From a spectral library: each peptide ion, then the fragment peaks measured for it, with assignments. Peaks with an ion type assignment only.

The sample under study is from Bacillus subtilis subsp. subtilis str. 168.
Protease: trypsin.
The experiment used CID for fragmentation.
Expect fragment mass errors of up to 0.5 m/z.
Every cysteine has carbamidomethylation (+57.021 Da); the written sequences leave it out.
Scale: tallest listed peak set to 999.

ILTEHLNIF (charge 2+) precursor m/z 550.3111
[166.05,106] [y1+] [199.15,76] [a2+] [227.24,98] [b2+] [279.12,179] [y2+] [411.27,170] [b7++] [467.78,572] [b8++] [493.83,50] [y8++] [541.41,999] [precursor-H2O++] [643.49,119] [y5+] [707.48,118] [b6+]
[708.54,67] [b6+ isotope] [804.51,103] [b7-NH3+] [821.53,783] [b7+] [822.62,45] [b7+ isotope] [856.42,65] [y7-NH3+] [873.51,507] [y7+] [874.49,78] [y7+ isotope] [916.60,50] [b8-H2O+] [917.60,152] [b8-NH3+] [934.60,841] [b8+]
[935.67,118] [b8+ isotope]
Posterior probability: 99%